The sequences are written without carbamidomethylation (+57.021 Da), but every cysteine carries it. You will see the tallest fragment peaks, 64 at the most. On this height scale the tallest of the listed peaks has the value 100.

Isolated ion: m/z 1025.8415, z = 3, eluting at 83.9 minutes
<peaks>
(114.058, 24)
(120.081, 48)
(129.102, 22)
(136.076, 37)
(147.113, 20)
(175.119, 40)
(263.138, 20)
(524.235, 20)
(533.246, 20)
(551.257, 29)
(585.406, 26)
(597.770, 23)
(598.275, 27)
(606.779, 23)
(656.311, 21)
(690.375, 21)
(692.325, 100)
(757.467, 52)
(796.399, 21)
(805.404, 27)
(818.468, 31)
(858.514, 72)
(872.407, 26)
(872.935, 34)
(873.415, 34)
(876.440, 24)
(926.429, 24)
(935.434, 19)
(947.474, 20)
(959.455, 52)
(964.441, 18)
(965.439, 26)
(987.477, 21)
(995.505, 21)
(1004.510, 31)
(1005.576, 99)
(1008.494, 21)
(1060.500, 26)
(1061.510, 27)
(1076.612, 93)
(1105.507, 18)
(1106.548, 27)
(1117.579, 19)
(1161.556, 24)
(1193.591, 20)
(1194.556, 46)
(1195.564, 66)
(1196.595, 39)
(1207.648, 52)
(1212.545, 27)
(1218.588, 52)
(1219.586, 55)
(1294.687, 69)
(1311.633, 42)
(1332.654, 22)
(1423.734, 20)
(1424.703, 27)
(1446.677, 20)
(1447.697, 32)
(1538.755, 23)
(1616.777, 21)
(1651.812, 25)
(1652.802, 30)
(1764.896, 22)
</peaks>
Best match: ASPGHTPGCVTFVLNDQSMAFTGDALLIR
Assignment confidence: near certain, 99%
PTMs: only the fixed ones; Elemental formula: C134H211N37O42S2; Theoretical neutral mass: 3074.4954 Da; Precursor error: +2.4 ppm; Share of listed intensity explained: 50%; Bonds covered: 15 of 28; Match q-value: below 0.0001; Protein: Persulfide dioxygenase ETHE1, mitochondrial (Ethe1, Q9DCM0); Position in protein: 131-159; Precursor neutral mass: 3074.503 Da
Marked peaks: {"y1": 175.12, "y5": 585.41, "y7": 757.47, "y8": 858.51, "y9": 1005.58, "y10": 1076.61, "y11": 1207.65, "y12": 1294.69, "y15": 1651.81, "y16": 1764.90, "b6": 551.26, "b10": 964.44, "b11(2+)": 533.25, "b12": 1212.55, "b12(2+)": 606.78, "b13": 1311.63, "b13(2+)": 656.31, "b14": 1424.70, "b15": 1538.76, "b11-18(2+)": 524.24, "b12-18": 1194.56, "b12-18(2+)": 597.77, "b18-17(2+)": 926.43, "immonium F": 120.08, "b12-18(2+)+i": 598.28, "b12-18+i": 1195.56, "y15+i": 1652.80}

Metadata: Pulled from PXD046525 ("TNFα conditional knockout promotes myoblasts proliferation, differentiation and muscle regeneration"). Material from Mus musculus was analysed. Experimental condition: material: primary myoblasts; genotype: floxed control (Tnf flox); time: 2 days differentiation; extract: cytoplasmic protein fraction. The digesting enzyme was trypsin. Data were collected with HCD fragmentation on Orbitrap Exploris 480.